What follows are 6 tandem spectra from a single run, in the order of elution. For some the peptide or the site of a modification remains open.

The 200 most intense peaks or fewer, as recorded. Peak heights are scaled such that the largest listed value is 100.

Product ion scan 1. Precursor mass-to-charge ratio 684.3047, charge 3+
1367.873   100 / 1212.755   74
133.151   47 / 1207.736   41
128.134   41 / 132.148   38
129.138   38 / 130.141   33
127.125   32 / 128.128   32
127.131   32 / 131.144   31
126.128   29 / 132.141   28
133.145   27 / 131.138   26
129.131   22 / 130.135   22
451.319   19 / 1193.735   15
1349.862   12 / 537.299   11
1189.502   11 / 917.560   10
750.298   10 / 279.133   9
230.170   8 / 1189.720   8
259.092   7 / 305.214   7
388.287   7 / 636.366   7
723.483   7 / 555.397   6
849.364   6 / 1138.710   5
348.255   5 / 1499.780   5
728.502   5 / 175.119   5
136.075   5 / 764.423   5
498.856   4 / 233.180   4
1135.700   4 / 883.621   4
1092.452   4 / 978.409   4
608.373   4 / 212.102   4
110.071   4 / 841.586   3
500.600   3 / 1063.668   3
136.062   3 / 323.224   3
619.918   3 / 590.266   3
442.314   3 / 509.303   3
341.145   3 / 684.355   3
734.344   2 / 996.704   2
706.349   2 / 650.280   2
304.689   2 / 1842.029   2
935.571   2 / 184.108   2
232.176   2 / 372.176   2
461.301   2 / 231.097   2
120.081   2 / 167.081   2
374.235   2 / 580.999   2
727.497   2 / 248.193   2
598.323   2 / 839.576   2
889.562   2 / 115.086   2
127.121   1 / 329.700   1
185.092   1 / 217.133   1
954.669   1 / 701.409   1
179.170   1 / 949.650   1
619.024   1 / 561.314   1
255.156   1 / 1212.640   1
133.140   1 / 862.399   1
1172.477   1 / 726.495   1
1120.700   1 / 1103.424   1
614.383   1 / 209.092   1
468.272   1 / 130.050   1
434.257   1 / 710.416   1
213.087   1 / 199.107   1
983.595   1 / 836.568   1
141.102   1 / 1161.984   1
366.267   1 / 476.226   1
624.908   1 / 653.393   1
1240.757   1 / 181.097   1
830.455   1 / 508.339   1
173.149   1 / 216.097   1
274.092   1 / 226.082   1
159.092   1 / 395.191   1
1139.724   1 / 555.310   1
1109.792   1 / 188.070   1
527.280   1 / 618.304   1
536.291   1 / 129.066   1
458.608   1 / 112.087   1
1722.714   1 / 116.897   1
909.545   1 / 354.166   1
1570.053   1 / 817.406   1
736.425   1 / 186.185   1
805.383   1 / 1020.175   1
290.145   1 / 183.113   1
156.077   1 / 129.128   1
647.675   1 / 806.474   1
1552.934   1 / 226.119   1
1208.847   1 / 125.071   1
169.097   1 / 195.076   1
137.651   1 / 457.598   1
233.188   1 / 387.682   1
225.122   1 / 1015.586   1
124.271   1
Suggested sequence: (+304.21)-S(+79.97)YVQPNEVC(+57.02)NWDR
Reliability: 0.90
Ions assigned:
immonium R-NH3 112.087
reporter 126.128
reporter 127.121
reporter 127.125
reporter 127.131
reporter 128.128
reporter 128.134
reporter 129.128
reporter 129.131
reporter 129.138
reporter 130.135
reporter 130.141
reporter 131.138
reporter 131.144
reporter 132.141
reporter 132.148
reporter 133.140
reporter 133.145
reporter 133.151
immonium Y 136.075
immonium W 159.092
y1 175.119
y2 290.145
intact tag 305.214
y3 476.226
b2-H3PO4 537.299
y4 590.266
b3-H3PO4 636.366
y10-H2O(2+) 650.280
a3 706.349
b3 734.344
y5 750.298
b4-H3PO4 764.423
y6 849.364
b4 862.399
y7 978.409
y8 1092.452
y9-NH3 1172.477
y9 1189.502

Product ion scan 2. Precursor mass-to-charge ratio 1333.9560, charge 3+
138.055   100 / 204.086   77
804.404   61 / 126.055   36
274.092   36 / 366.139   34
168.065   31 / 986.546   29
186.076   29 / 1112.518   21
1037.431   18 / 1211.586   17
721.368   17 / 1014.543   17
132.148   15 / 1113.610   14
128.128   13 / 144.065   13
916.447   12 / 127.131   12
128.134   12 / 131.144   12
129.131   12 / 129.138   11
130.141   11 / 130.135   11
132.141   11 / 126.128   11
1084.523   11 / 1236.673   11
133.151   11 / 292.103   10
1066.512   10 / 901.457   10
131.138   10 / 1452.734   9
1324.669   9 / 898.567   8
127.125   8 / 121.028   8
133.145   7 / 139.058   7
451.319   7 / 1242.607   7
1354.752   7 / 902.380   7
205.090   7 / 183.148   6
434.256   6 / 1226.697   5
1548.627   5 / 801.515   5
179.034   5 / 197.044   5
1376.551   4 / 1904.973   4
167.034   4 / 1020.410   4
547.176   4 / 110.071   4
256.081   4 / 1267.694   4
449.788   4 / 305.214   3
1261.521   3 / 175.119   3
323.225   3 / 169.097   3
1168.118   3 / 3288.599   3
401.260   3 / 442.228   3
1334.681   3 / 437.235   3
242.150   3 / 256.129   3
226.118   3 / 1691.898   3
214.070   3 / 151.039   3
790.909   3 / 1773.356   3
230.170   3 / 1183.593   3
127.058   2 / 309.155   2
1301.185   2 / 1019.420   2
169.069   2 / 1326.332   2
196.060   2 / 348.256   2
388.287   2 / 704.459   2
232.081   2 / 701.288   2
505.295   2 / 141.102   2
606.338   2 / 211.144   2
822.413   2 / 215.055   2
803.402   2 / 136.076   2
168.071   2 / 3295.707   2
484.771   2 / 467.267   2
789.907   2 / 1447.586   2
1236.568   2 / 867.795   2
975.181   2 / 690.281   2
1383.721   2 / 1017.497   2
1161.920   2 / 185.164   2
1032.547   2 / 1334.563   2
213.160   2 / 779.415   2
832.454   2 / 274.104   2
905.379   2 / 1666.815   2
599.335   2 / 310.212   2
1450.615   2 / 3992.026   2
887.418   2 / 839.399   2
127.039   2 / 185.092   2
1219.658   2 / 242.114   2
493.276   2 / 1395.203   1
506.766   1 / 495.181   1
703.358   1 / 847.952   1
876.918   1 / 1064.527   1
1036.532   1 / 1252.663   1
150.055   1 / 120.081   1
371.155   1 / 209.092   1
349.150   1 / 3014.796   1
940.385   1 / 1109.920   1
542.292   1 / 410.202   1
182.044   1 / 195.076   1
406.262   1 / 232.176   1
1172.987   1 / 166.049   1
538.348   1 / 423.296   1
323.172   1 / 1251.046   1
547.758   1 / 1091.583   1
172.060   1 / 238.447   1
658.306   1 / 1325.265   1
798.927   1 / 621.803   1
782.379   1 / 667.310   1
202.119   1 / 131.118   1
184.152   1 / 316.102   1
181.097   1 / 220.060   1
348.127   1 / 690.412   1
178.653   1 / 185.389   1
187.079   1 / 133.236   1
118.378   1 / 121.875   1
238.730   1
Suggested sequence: (+304.21)-EATDT(+79.97)PIVIQPASATETTQLTADSHPSYHTDGFN
Reliability: 0.90
Ions assigned:
immonium H 110.071
immonium F 120.081
reporter 126.128
reporter 127.125
reporter 127.131
reporter 128.128
reporter 128.134
reporter 129.131
reporter 129.138
reporter 130.135
reporter 130.141
reporter 131.138
reporter 131.144
reporter 132.141
reporter 132.148
reporter 133.145
reporter 133.151
immonium Y 136.076
internal PAS 256.129
internal ADS 274.104
intact tag 305.214
internal PIV 310.212
a1 406.262
internal PIVI 423.296
b1 434.256
b2 505.295
b3 606.338
y6 690.281
internal PSYHTD 701.288
b4-H2O 703.358
b4 721.368
b5-H3PO4 804.404
b6-H3PO4 901.457
b5 902.380
y8 940.385
b7-H3PO4 1014.543
y9-H2O 1019.420
y9-NH3 1020.410
y9 1037.431
a7 1084.523
b7 1112.518
b8-H3PO4 1113.610
a8 1183.593
b8 1211.586
b9-H3PO4 1226.697
y11 1261.521
b9 1324.669
b10-H3PO4 1354.752
y12 1376.551
y13 1447.586
b10 1452.734
y14 1548.627

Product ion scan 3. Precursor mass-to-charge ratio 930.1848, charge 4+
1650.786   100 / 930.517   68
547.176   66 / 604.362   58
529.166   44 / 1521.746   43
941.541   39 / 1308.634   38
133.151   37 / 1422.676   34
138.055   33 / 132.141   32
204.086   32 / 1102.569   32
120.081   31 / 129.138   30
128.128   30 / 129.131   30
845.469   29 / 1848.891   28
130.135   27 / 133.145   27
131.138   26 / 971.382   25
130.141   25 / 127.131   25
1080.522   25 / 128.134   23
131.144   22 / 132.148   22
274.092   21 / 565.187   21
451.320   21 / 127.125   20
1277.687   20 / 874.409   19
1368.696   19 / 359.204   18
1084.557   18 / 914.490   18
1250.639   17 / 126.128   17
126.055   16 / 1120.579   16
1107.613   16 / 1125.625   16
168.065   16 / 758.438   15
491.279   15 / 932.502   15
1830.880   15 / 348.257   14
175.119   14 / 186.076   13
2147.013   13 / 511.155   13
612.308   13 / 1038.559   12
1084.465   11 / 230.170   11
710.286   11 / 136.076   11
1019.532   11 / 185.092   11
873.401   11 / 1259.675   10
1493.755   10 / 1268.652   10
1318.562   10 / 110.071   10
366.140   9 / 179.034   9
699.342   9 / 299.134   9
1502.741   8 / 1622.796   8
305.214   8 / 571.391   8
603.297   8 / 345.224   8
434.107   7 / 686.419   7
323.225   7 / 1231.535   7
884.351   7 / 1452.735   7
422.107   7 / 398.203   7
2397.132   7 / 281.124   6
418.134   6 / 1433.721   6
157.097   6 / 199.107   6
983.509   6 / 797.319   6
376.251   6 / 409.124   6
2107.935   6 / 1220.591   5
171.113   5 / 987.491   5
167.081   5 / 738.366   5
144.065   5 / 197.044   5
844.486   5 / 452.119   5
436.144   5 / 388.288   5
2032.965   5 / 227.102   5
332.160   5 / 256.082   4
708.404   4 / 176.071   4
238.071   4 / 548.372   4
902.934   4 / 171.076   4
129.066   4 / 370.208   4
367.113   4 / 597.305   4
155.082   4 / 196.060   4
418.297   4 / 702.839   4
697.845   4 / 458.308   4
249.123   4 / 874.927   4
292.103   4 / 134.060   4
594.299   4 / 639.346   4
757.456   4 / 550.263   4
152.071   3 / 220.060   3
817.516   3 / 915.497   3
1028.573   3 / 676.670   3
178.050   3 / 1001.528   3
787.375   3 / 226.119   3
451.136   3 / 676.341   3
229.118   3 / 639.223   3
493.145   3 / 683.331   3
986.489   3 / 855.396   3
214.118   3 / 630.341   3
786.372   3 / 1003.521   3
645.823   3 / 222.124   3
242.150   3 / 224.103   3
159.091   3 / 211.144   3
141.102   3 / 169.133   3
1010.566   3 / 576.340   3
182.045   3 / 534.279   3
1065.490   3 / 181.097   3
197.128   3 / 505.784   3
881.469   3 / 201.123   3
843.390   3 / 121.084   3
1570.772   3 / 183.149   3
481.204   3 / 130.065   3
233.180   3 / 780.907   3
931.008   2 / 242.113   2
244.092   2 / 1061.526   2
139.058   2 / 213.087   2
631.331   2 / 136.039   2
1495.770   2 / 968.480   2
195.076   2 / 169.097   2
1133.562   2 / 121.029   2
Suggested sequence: (+304.21)-RDTSSNDINGGVEPTPSNVST(+79.97)PS(+79.97)PSADLLGLR
Reliability: 0.20
Other possibilities: (+304.21)-RDTSSNDINGGVEPTPSNVS(+79.97)T(+79.97)PSPSADLLGLR (confidence 0.15); (+304.21)-RDTSSNDINGGVEPTPSNVS(+79.97)TPS(+79.97)PSADLLGLR (confidence 0.10); (+304.21)-RDTSSNDINGGVEPTPS(+79.97)NVST(+79.97)PSPSADLLGLR (confidence 0.10); another sequence or form (confidence 0.45)
Ions assigned, taking the likeliest candidate:
reporter 126.128
reporter 127.125
reporter 127.131
reporter 128.128
reporter 128.134
reporter 129.131
reporter 129.138
reporter 130.135
reporter 130.141
reporter 131.138
reporter 131.144
reporter 132.141
reporter 132.148
reporter 133.145
reporter 133.151
y1 175.119
intact tag 305.214
y3 345.224
y4 458.308
y10-H3PO4(2+) 505.784
y5 571.391
b2 576.340
y11-H2O(2+) 594.299
b8(2+) 597.305
y11(2+) 603.297
y6 686.419
b11-NH3(2+) 702.839
y7 757.456
y8 844.486
y9 941.541
y10-H3PO4 1010.566
b7 1080.522
y11-H3PO4 1107.613
b12-H2O 1502.741
b15-NH3 1830.880

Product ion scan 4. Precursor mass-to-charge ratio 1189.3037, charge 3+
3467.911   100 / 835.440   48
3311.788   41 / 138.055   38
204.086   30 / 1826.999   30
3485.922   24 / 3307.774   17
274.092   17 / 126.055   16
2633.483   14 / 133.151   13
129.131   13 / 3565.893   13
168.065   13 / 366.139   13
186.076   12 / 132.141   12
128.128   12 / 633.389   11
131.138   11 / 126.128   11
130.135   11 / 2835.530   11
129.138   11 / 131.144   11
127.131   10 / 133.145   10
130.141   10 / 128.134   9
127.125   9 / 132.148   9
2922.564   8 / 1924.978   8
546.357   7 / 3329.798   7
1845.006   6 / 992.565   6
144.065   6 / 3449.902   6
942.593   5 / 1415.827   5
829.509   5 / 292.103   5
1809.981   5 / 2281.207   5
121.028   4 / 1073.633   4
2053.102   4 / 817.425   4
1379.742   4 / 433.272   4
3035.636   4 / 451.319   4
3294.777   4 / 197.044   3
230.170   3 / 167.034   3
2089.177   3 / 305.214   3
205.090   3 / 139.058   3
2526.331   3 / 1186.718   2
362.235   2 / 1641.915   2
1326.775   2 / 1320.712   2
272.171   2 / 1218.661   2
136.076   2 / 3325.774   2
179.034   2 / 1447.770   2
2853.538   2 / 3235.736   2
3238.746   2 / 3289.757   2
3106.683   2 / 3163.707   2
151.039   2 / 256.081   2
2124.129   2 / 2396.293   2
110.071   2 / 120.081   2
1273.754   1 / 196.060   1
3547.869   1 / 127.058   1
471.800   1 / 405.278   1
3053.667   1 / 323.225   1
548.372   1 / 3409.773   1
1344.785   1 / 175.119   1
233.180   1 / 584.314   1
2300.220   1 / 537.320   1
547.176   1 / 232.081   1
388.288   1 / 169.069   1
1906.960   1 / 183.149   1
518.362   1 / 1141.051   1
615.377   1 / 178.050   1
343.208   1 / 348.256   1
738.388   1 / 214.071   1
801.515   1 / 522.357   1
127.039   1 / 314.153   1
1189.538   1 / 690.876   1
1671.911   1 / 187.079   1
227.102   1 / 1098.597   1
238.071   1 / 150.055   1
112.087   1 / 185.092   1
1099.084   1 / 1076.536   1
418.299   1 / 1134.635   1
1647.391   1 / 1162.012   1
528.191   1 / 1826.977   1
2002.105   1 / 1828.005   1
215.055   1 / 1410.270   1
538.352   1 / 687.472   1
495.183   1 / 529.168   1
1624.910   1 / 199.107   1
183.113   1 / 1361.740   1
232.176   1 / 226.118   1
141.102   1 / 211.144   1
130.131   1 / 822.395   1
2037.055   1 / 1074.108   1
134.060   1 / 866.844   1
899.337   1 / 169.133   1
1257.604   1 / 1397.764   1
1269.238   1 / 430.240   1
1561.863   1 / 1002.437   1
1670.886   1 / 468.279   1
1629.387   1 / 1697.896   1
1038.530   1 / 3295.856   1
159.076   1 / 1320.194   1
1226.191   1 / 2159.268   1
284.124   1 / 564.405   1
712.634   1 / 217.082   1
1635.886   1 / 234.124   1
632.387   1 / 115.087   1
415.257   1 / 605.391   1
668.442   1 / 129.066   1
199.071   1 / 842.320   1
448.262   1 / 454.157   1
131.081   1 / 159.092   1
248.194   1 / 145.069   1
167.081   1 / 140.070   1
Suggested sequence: (+304.21)-GALSPVLMLSAAPEPPPRPPPALS(+79.97)PPGPGSAPR
Reliability: 0.99
Ions assigned:
immonium R-NH3 112.087
reporter 126.128
reporter 127.125
reporter 127.131
reporter 128.128
reporter 128.134
reporter 129.131
reporter 129.138
reporter 130.131
reporter 130.135
reporter 130.141
reporter 131.138
reporter 131.144
reporter 132.141
reporter 132.148
reporter 133.145
reporter 133.151
y1 175.119
y2 272.171
intact tag 305.214
y3 343.208
b1 362.235
a2 405.278
y4 430.240
b2 433.272
a3 518.362
b3 546.357
y6 584.314
a4 605.391
b4-H2O 615.377
b4 633.389
y8 738.388
a6 801.515
b6 829.509
y9 835.440
b7 942.593
y10 1002.437
b8 1073.633
b9 1186.718
b22(2+) 1226.191
b10 1273.754
b11-H2O 1326.775
b11 1344.785
y15-H3PO4 1379.742
b12 1415.827
b14 1641.915
b32-H3PO4(2+) 1647.391
y19-H3PO4 1826.999
y19-H3PO4 iso1 1828.005
y19-H2O 1906.960
y19 1924.978
y21-H3PO4 2053.102
b18 2089.177
y22-H3PO4 2124.129
y26-H3PO4 2526.331
b24-H3PO4 2633.483
y29-H3PO4 2835.530
y30-H3PO4 2922.564
y31-H3PO4 3035.636
y32-H3PO4 3106.683
parent 3565.893

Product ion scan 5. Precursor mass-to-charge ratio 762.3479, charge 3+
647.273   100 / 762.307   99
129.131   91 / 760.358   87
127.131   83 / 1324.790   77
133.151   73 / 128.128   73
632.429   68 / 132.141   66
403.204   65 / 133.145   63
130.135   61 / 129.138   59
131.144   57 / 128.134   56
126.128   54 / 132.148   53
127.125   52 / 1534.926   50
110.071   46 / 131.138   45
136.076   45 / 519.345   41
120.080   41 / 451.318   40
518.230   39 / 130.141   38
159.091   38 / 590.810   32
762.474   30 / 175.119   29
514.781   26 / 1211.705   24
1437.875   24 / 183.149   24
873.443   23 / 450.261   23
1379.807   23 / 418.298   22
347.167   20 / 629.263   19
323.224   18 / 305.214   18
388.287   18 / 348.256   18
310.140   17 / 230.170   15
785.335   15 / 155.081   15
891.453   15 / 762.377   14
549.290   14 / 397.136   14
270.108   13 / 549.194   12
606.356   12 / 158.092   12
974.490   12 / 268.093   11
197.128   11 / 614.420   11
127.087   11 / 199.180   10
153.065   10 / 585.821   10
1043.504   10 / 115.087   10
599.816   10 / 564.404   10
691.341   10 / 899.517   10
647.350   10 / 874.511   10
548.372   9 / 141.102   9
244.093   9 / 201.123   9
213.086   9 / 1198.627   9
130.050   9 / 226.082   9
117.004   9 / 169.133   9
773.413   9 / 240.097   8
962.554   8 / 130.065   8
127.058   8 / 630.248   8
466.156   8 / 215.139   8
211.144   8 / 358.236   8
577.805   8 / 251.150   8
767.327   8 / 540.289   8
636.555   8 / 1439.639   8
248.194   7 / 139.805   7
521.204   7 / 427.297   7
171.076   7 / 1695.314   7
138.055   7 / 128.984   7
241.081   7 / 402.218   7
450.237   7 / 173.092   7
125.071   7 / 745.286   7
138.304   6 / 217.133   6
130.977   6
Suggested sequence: (+304.21)-LTLT(+79.97)SDES(+79.97)TLIEDGNGR
Reliability: 0.40
Other possibilities: (+304.21)-LTLT(+79.97)S(+79.97)DESTLIEDGNGR (confidence 0.35); (+304.21)-LTLTS(+79.97)DES(+79.97)TLIEDGNGR (confidence 0.20)
Ions assigned, taking the likeliest candidate:
reporter 126.128
reporter 127.125
reporter 127.131
reporter 128.128
reporter 128.134
reporter 129.131
reporter 129.138
reporter 130.135
reporter 130.141
reporter 131.138
reporter 131.144
reporter 132.141
reporter 132.148
reporter 133.145
reporter 133.151
y1-NH3 158.092
y1 175.119
intact tag 305.214
y4 403.204
b1 418.298
y5 518.230
b2 519.345
b3-H2O 614.420
y6-H2O 629.263
y6-NH3 630.248
b3 632.429
y6 647.273
y7 760.358
y8 873.443
y9 974.490
y10-H3PO4 1043.504

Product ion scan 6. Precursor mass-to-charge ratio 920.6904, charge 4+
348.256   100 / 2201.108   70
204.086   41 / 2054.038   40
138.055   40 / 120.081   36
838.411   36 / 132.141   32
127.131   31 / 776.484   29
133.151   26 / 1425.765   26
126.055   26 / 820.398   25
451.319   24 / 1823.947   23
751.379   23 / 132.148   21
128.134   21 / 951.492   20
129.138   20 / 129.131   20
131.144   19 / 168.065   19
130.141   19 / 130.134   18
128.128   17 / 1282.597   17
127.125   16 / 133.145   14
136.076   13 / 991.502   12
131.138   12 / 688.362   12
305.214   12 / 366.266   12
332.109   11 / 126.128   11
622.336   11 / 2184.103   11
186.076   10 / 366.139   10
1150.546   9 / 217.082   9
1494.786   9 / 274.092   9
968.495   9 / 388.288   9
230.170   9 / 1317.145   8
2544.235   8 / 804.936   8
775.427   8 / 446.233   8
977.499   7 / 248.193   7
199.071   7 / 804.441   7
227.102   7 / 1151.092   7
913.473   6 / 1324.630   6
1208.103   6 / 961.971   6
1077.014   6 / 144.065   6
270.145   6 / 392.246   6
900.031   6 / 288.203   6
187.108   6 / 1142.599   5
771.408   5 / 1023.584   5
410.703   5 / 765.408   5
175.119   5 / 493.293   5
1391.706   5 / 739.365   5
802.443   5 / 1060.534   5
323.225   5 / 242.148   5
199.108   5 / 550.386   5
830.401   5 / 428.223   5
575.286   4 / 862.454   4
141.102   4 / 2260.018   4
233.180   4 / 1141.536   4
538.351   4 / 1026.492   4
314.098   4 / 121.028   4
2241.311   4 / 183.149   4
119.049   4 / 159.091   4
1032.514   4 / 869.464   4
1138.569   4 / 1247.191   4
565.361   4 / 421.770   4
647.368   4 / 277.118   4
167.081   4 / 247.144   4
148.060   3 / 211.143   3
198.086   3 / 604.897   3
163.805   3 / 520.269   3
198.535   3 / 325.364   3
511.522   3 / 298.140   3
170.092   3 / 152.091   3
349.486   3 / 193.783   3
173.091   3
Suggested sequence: (+304.21)-STEESLSEDVFTESELS(+79.97)PIREELPSSELR
Reliability: 0.98
Ions assigned:
immonium F 120.081
reporter 126.128
reporter 127.125
reporter 127.131
reporter 128.128
reporter 128.134
reporter 129.131
reporter 129.138
reporter 130.134
reporter 130.141
reporter 131.138
reporter 131.144
reporter 132.141
reporter 132.148
reporter 133.145
reporter 133.151
y1 175.119
y2 288.203
intact tag 305.214
internal SED-H2O 314.098
internal SED 332.109
b1 392.246
b2 493.293
b3 622.336
y6 688.362
b4 751.379
y14-H3PO4(2+) 804.441
y14-H3PO4(2+) iso1 804.936
b5-H2O 820.398
b5 838.411
b6 951.492
y19-NH3(2+) 1141.536
y21-H3PO4(2+) 1208.103
b9 1282.597
y12 1425.765
y13-H3PO4 1494.786
y16-H3PO4 1823.947
y18-H3PO4 2054.038
y19-H3PO4 2201.108
y22-H3PO4 2544.235

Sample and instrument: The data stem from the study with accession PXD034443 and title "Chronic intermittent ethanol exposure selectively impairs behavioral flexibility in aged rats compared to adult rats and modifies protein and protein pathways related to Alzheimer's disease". The biological source of the sample is Rattus norvegicus. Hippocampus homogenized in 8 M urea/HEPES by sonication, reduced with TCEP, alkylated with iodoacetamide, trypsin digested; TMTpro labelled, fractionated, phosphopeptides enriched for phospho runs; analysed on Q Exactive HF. Digestion of the proteins employed trypsin. Spectrometer: Q Exactive HF.